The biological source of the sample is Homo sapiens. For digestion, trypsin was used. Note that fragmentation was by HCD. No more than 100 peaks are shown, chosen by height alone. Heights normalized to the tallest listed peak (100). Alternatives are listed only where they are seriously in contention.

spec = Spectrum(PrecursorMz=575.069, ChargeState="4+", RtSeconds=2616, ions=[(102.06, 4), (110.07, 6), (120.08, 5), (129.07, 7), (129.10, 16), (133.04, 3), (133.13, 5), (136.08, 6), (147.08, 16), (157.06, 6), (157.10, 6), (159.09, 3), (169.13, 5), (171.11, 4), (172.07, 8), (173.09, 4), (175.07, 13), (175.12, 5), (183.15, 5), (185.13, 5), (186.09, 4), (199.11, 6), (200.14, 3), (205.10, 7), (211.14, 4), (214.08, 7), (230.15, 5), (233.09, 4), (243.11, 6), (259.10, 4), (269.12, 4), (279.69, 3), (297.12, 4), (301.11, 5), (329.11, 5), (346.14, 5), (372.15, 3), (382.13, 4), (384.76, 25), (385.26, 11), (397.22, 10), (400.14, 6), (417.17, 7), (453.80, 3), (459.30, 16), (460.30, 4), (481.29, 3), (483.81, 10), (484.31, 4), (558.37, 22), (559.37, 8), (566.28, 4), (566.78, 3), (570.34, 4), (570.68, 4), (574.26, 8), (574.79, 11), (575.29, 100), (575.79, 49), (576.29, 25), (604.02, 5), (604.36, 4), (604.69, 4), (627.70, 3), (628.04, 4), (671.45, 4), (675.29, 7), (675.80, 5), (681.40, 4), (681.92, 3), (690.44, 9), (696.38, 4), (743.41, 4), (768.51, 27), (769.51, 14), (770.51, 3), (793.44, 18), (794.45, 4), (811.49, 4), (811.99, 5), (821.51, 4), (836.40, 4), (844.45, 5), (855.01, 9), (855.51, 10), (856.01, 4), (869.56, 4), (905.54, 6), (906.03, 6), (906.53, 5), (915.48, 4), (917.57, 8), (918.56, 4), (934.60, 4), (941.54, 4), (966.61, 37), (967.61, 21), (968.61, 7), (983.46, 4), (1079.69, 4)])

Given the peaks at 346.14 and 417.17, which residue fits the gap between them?
The gap comes to 71.03. The residue that fits is alanine (A), residue mass 71.04.

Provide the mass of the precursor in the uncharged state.
(m/z − 1.00728) × 4 = 2296.247 Da.

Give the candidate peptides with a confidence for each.
* SSGNAATSGNAATKIPTPIVGVKR | 99%

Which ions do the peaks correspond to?
129.10 internal VG-CO
147.08 a2
157.06 b2-H2O
157.10 internal VG
171.11 internal PT-CO
172.07 internal GN
173.09 internal AT
175.07 b2
175.12 y1
183.15 internal IP-CO
186.09 internal NA
199.11 internal PT
211.14 internal IP
214.08 b3-H2O
230.15 internal TK
243.11 internal GNA
259.10 internal SGN
279.69 y5++
329.11 b4-NH3
346.14 b4
384.76 y7++
385.26 y7++ M+1
400.14 b5-NH3
417.17 b5
459.30 y4
460.30 y4 M+1
483.81 y9++
484.31 y9++ M+1
558.37 y5
559.37 y5 M+1
570.34 y17+++
604.02 y18+++
604.36 y18+++ M+1
604.69 y18+++ M+2
627.70 y19+++
628.04 y19+++ M+1
671.45 y6
681.92 y13-NH3++
690.44 y13++
768.51 y7
769.51 y7 M+1
770.51 y7 M+2
811.49 y16++
811.99 y16++ M+1
855.01 y17++
855.51 y17++ M+1
856.01 y17++ M+2
869.56 y8
905.54 y18++
906.03 y18++ M+1
906.53 y18++ M+2
966.61 y9
967.61 y9 M+1
968.61 y9 M+2
1079.69 y10

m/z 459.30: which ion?
At m/z 459.30 the ion is y4, which denotes the last 4 residues (GVKR), charge 1+.

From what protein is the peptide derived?
Poly(A) polymerase alpha (PAPOLA, P51003), residues 628 to 651.

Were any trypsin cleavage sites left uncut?
2 left uncut: after K14 and K23.

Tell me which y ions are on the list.
y1, y4, y5, y6, y7, y8, y9, y10, y13, y16, y17, y18 and y19.